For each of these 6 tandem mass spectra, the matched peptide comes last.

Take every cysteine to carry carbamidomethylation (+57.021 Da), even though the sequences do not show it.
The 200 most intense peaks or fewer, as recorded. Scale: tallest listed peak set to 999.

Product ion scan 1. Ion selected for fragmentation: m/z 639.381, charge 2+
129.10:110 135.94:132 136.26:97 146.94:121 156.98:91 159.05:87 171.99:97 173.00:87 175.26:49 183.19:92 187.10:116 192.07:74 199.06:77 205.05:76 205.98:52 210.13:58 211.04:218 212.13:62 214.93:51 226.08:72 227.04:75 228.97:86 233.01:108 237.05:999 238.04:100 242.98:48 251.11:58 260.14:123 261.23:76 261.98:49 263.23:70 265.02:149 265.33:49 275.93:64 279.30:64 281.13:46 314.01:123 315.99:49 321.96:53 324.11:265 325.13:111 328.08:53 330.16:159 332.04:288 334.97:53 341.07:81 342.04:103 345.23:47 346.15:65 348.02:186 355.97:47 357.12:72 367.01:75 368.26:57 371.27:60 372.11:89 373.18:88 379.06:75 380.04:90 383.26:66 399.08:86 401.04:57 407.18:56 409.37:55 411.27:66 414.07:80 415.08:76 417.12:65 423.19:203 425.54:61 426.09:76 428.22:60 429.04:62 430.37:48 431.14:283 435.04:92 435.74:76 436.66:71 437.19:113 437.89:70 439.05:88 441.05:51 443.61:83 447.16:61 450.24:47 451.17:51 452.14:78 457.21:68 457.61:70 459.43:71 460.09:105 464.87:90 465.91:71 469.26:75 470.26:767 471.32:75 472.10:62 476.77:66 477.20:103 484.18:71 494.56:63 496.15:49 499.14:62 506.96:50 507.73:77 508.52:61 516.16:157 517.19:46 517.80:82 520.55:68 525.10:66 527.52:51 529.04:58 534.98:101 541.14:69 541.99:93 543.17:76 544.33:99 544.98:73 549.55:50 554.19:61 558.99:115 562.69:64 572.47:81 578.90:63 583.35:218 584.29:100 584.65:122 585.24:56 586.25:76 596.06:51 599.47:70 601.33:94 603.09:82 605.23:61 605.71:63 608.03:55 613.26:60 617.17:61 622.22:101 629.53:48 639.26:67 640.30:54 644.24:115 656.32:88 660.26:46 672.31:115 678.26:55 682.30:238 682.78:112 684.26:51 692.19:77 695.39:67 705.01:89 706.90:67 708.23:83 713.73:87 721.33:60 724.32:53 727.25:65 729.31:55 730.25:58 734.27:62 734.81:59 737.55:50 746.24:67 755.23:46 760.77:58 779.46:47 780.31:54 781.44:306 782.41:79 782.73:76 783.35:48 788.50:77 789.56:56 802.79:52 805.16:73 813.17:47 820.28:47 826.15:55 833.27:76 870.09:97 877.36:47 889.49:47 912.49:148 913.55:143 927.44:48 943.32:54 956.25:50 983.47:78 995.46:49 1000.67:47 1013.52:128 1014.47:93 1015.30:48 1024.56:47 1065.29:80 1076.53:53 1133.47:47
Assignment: TYTMVVLPLLK
How sure: 99%
Other possibilities: -
Modifications: none
Order taken from the database: T1-Y2
Peaks accounted for:
mz,ion
135.94,immonium Y
146.94,y1
237.05,a2
260.14,y2
265.02,b2
348.02,b3-H2O
373.18,y3
470.26,y4
471.32,y4 M+1
583.35,y5
584.29,y5 M+1
682.30,y6
781.44,y7
782.41,y7 M+1
912.49,y8
1013.52,y9
1014.47,y9 M+1

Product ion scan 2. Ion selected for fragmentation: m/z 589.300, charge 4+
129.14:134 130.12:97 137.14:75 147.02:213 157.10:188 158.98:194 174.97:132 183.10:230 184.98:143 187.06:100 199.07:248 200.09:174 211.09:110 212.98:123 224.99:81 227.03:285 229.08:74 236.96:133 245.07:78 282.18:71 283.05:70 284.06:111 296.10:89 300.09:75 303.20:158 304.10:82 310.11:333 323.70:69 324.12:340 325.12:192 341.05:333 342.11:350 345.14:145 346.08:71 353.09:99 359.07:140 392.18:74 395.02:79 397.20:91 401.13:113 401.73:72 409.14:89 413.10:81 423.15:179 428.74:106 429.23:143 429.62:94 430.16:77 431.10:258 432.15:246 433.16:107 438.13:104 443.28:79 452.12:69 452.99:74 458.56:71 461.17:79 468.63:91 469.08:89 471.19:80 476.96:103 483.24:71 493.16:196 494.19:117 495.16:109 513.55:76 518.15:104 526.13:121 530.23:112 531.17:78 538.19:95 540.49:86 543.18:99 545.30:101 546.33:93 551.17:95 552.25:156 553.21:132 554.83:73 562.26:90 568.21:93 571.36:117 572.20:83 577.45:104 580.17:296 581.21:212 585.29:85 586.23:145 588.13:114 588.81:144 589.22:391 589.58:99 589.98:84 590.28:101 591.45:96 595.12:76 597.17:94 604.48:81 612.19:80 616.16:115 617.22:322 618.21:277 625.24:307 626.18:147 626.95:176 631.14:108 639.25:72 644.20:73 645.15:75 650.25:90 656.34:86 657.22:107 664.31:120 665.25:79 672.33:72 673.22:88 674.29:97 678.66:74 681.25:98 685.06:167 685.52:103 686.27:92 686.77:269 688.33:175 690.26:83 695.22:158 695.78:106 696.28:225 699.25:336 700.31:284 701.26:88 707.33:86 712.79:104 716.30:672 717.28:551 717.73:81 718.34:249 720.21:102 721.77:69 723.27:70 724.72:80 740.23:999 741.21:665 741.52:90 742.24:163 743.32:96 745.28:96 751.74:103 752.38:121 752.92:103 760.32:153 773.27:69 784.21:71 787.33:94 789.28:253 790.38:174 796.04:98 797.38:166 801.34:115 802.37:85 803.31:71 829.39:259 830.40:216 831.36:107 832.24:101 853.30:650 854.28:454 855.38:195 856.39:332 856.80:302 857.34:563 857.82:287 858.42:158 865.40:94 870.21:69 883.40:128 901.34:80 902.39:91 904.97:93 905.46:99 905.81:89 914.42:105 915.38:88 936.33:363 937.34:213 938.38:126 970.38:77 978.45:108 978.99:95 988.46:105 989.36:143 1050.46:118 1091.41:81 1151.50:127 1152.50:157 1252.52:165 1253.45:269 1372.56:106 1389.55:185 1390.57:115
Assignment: VSDPENPLIHTYSAIHSFGAAK
How sure: 99%
Other possibilities: -
Modifications: none
Order taken from the database: V1-S2, D3-N6, P7-I9, A14-H16, F18-A21
Peaks accounted for:
mz,ion
147.02,y1
187.06,b2
493.16,y5
580.17,y6
625.24,b6-NH3
626.18,b6-NH3 M+1
626.95,y12++
857.34,y16++
901.34,y9
988.46,y10
1151.50,y11
1252.52,y12
1389.55,y13
1390.57,y13 M+1

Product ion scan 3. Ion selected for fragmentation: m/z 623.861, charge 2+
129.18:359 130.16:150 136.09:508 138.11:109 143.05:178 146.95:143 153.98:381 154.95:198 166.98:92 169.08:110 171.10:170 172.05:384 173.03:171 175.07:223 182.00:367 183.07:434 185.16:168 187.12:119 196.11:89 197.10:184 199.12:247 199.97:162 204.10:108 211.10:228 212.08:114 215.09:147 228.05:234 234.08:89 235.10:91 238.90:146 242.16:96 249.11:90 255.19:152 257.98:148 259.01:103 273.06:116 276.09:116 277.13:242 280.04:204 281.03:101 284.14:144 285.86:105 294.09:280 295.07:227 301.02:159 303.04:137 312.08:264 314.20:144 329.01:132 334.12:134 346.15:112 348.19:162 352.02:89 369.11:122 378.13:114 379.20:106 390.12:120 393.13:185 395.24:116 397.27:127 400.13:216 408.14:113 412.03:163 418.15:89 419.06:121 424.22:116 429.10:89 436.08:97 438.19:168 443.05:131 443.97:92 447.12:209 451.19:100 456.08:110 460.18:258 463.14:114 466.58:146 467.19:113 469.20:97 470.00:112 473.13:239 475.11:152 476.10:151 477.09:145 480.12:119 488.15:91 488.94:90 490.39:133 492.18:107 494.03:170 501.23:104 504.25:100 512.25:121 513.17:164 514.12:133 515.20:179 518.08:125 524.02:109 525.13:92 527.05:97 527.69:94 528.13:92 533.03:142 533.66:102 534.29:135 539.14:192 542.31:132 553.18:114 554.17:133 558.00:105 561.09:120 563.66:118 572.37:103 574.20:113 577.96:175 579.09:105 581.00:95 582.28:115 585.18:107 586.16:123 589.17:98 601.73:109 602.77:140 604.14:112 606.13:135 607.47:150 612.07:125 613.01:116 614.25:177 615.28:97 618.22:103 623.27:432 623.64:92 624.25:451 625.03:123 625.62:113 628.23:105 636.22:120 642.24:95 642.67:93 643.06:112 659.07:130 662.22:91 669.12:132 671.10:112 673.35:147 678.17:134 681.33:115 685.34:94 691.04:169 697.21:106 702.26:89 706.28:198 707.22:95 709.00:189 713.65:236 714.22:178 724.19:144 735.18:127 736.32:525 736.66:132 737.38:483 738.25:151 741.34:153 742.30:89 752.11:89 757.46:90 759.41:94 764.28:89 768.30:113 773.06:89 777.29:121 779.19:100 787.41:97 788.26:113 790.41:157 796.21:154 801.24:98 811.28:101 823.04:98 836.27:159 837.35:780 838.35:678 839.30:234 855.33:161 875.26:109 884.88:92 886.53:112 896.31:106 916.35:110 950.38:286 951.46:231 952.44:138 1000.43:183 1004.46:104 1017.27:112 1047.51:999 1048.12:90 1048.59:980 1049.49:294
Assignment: QAPLTLYLATR
How sure: 99%
Other possibilities: -
Modifications: none
Order taken from the database: Q1-A2, L6-Y7, L8-A9
Peaks accounted for:
mz,ion
136.09,immonium Y
172.05,a2
175.07,y1
182.00,b2-H2O
183.07,b2-NH3
199.97,b2
276.09,y2
280.04,b3-NH3
393.13,b4-NH3
460.18,y4
736.32,y6
787.41,b7
837.35,y7
950.38,y8
1047.51,y9

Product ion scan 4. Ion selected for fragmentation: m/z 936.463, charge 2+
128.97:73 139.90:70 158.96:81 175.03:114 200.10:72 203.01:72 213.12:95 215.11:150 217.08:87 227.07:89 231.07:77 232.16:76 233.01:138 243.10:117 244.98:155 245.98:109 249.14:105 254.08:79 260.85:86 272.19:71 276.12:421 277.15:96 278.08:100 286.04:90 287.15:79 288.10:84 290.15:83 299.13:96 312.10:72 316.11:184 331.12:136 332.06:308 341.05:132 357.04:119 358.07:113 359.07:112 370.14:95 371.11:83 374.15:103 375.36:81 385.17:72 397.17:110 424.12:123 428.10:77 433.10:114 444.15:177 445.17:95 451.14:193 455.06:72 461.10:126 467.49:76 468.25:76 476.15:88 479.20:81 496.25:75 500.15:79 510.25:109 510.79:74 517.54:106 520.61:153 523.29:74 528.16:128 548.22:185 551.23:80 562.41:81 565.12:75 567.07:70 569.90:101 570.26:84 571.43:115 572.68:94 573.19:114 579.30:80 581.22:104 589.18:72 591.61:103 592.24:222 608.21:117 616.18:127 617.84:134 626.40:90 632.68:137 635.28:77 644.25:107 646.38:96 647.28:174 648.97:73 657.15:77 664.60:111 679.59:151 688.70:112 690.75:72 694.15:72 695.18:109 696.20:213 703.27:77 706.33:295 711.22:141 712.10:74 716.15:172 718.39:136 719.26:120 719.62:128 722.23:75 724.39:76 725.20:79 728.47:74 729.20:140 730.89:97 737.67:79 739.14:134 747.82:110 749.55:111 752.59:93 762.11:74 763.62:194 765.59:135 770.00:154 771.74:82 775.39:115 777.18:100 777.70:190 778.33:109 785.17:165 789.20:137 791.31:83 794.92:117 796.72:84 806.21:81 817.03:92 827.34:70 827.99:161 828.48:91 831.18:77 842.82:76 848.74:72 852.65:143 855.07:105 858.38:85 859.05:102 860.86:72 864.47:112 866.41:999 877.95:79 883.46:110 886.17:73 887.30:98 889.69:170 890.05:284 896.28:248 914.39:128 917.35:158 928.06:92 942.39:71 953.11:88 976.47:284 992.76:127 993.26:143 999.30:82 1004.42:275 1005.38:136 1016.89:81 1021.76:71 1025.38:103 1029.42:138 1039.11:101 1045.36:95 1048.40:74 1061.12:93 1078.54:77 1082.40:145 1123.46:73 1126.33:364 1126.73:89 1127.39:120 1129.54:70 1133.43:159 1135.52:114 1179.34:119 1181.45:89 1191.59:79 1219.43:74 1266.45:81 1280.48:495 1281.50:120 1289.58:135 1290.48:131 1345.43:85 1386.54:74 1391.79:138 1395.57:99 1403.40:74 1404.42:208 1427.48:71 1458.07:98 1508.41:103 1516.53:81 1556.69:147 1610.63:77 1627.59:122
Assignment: FPAYIFESQGEIVDTR
How sure: 99%
Other possibilities: -
Modifications: none
Order taken from the database: F1-P2, Q9-D14
Peaks accounted for:
mz,ion
175.03,y1
217.08,a2
227.07,b2-H2O
244.98,b2
276.12,y2
288.10,a3
316.11,b3
374.15,y3-NH3
451.14,a4
461.10,b4-H2O
479.20,b4
592.24,b5
917.35,y8
1004.42,y9
1005.38,y9 M+1
1123.46,b10-NH3
1133.43,y10
1280.48,y11
1281.50,y11 M+1
1556.69,y13
1610.63,y14-NH3

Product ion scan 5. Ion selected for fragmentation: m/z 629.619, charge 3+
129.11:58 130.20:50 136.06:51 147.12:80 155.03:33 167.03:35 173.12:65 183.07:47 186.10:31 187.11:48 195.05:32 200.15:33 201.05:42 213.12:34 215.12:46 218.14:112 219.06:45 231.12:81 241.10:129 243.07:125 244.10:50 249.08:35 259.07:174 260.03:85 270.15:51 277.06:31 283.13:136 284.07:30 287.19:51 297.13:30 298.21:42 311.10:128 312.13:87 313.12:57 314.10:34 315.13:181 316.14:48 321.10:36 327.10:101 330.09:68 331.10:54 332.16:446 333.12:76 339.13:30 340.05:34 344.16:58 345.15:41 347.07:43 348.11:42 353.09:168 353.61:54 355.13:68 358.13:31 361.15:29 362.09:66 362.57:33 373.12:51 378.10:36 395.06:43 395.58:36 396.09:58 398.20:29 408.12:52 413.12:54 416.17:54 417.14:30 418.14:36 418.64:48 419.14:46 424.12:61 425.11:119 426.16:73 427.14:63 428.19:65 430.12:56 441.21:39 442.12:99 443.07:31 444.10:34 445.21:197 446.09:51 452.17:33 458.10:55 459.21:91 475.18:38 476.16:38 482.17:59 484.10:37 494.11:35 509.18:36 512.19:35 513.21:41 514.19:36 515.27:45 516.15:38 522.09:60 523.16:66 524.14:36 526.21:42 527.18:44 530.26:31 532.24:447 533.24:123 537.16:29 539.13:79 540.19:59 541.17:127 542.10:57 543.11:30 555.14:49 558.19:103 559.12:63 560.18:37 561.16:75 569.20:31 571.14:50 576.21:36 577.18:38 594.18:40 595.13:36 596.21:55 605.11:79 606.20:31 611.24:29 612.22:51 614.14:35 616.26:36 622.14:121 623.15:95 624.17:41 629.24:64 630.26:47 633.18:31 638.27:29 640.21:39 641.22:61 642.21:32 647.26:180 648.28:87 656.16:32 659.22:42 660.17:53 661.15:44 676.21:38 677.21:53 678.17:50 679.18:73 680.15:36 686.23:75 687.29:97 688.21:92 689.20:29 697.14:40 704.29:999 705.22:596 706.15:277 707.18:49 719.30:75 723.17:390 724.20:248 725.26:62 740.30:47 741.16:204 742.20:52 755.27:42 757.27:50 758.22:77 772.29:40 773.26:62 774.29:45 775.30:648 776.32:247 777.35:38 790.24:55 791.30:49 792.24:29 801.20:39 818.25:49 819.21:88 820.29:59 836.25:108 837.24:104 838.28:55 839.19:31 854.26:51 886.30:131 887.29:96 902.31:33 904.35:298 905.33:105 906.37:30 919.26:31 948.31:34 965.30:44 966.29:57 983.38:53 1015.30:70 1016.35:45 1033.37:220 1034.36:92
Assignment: M(ox)YNGGTTLEEAGDSINAK
How sure: 99%
Other possibilities: -
Modifications: oxidation on M1
Order taken from the database: M1-Y2
Peaks accounted for:
mz,ion
147.12,y1
218.14,y2
283.13,a2
311.10,b2
315.13,y3-NH3
332.16,y3
425.11,b3
445.21,y4
446.09,y4 M+1
482.17,b4
532.24,y5
533.24,y5 M+1
539.13,b5
622.14,b6-H2O
640.21,b6
647.26,y6
648.28,y6 M+1
687.29,y7-NH3
704.29,y7
705.22,y7 M+1
723.17,b7-H2O
741.16,b7
742.20,b7 M+1
775.30,y8
776.32,y8 M+1
836.25,b8-H2O
854.26,b8
904.35,y9
905.33,y9 M+1
983.38,b9
1033.37,y10
1034.36,y10 M+1

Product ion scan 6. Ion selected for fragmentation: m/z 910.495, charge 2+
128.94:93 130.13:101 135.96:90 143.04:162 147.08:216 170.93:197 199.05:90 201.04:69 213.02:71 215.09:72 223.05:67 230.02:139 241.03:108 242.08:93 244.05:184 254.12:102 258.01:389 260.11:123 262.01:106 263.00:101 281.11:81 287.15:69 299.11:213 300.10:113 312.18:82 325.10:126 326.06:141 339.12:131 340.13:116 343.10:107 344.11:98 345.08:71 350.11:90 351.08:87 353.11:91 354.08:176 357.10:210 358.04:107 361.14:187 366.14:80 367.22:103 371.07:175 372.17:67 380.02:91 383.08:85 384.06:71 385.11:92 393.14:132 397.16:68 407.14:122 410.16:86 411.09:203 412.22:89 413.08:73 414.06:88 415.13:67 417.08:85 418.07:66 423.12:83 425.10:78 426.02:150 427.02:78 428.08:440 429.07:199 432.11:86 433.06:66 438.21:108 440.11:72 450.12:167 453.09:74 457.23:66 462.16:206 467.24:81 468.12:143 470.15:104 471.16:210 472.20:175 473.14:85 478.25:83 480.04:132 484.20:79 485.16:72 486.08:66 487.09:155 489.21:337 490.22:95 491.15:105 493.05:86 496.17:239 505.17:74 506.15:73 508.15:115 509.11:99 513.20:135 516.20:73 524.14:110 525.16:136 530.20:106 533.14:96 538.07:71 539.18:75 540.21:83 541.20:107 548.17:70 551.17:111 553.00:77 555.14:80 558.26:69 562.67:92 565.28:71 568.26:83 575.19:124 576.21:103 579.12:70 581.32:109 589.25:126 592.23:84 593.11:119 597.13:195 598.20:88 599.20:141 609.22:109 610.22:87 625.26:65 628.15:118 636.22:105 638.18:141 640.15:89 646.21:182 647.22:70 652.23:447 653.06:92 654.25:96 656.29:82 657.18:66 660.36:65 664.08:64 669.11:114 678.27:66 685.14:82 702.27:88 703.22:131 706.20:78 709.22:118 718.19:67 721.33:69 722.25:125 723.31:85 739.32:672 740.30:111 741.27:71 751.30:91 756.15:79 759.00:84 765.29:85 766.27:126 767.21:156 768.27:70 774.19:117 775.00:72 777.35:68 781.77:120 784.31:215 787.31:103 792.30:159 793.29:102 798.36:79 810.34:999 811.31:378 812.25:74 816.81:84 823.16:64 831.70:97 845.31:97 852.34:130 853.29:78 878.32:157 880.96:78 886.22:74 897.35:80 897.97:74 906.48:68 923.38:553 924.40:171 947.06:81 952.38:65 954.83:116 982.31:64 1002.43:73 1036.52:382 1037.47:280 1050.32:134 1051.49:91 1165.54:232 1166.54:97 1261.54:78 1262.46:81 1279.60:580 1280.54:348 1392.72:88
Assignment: GLQELNELIASYQTLK
How sure: 99%
Other possibilities: -
Modifications: none
Order taken from the database: G1-Q3
Peaks accounted for:
mz,ion
135.96,immonium Y
143.04,a2
147.08,y1
260.11,y2
281.11,b3-H2O
299.11,b3
343.10,y3-H2O
361.14,y3
410.16,b4-H2O
411.09,b4-NH3
428.08,b4
471.16,y4-H2O
489.21,y4
490.22,y4 M+1
513.20,a5
524.14,b5-NH3
541.20,b5
638.18,b6-NH3
652.23,y5
653.06,y5 M+1
721.33,y6-H2O
722.25,y6-NH3
739.32,y6
740.30,y6 M+1
766.27,b7-H2O
767.21,b7-NH3
768.27,b7-NH3 M+1
784.31,b7
792.30,y7-H2O
810.34,y7
811.31,y7 M+1
897.35,b8
906.48,y8-NH3
923.38,y8
924.40,y8 M+1
1036.52,y9
1037.47,y9 M+1
1165.54,y10
1166.54,y10 M+1
1261.54,y11-H2O
1279.60,y11
1280.54,y11 M+1
1392.72,y12

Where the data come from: The sample was obtained from Trichodesmium erythraeum IMS101. Sample conditions: strain: IMS101. The proteins were cleaved with trypsin. The experiment used Orbitrap Fusion as its mass spectrometer. The fragment scans are low resolution (about ±0.5 m/z).